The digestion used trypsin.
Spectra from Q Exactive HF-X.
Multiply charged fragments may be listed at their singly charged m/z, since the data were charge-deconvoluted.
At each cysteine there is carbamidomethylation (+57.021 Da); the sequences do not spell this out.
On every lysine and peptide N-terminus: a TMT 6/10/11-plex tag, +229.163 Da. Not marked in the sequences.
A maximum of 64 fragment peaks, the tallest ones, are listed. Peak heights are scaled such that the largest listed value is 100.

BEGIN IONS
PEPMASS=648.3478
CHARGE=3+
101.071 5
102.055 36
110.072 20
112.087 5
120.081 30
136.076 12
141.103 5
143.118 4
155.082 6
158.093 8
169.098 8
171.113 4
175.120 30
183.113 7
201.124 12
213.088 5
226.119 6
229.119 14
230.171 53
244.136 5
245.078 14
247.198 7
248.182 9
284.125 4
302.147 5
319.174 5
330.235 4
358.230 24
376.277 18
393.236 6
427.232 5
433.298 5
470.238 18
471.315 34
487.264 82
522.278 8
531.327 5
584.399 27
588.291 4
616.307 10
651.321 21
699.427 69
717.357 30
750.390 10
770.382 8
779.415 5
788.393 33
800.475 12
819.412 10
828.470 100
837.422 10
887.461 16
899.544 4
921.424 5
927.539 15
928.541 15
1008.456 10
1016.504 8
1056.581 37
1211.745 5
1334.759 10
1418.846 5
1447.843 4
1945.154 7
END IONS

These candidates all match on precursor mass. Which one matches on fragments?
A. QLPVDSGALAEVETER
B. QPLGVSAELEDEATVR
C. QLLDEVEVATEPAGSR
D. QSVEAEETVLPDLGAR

C
b and y ions matched to peaks: 3 for A, 2 for B, 16 for C and 2 for D.

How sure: confident
Assigned peaks:
immonium Q: 101.071
immonium E: 102.055
immonium R-NH3: 112.087
int PA-CO: 141.103
int VA-CO: 143.118
y1-NH3: 158.093
int PA: 169.098
int VA: 171.113
y1: 175.120
int LD-CO: 201.124
int PAG: 226.119
int LD: 229.119
cleaved tag: 230.171
y5^2: 244.136
int DE: 245.078
y3-NH3: 302.147
y3: 319.174
a1: 330.235
b1: 358.230
y5-NH3: 470.238
b2: 471.315
y5: 487.264
b3: 584.399
y6: 616.307
b4: 699.427
y7: 717.357
y8-H2O: 770.382
y8: 788.393
a5: 800.475
b5: 828.470
y9: 887.461
a6: 899.544
b6: 927.539
b6 M+1: 928.541
y10: 1016.504
b7: 1056.581